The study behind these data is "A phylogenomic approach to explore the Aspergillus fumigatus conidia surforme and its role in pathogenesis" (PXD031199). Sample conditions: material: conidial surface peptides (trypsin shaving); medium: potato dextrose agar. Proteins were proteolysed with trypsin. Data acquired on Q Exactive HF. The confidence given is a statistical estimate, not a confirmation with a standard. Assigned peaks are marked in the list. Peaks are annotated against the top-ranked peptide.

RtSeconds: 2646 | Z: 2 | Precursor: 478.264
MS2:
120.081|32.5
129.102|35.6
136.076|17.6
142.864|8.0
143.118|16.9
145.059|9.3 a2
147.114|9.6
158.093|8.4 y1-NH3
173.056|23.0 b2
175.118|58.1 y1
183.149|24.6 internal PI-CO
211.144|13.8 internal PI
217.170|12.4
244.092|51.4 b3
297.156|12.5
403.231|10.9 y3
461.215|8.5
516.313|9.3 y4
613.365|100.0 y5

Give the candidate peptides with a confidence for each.
GDAVPILDR
Match confidence: firm

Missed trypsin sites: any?
Missed sites: 0.

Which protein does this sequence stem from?
Arabinan endo-1,5-alpha-L-arabinosidase (IFM53868_02629, A0ABQ1ADI4, Aspergillus udagawae), residues 210 to 218; number of other genes with the same peptide: 8.

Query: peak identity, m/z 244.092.
You are looking at b3 at m/z 244.092, which corresponds to the first 3 residues (GDA), charge 1+.